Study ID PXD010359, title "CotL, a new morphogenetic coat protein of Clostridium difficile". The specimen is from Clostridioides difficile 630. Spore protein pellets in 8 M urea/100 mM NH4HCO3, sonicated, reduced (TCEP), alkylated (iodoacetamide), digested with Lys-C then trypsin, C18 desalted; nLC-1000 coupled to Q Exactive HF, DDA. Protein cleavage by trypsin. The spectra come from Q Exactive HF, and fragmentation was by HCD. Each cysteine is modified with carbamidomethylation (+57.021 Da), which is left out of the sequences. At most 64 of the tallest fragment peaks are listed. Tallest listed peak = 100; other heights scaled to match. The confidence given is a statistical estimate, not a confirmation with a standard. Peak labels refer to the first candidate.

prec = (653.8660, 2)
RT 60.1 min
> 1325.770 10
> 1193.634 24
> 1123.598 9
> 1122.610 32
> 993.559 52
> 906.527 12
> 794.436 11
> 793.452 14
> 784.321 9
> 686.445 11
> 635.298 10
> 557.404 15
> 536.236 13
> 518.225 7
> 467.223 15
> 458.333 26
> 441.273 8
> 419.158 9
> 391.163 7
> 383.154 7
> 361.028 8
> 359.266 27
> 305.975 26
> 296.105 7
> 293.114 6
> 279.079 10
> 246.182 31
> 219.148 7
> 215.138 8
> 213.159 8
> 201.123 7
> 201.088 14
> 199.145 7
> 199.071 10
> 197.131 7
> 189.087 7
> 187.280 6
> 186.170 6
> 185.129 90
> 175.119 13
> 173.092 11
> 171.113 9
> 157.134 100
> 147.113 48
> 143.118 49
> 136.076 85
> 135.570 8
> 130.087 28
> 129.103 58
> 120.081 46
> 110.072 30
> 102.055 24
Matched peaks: y1 +K at 147.113, y2 +V at 246.182, y3 +I at 359.266, y4 +V at 458.333, y5 +V at 557.404, y6 +E at 686.445, y8 +GY at 906.527, y9 +S at 993.559, y10 +E at 1122.610, y11 +A at 1193.634, b2 +IA at 185.129, y1-H2O at 129.103, y1-NH3 at 130.087, a2 at 157.134, internal AE-CO at 173.092, internal VV at 199.145, internal AE at 201.088, internal VI at 213.159, internal YE at 293.114, internal EVVI at 441.273, imm(E) at 102.055, imm(Y) at 136.076
Proposed sequence: IAESGYEVVIVK - almost certain, 99%
Theoretical neutral mass: 1305.7180 Da | Precursor error: -0.4 ppm | Explained intensity: 65% | Bonds covered: 10 of 11 | From protein: Alpha/beta hydrolase fold-5 domain-containing protein (CD630_22280, Q186B9) | Position in protein: 110-121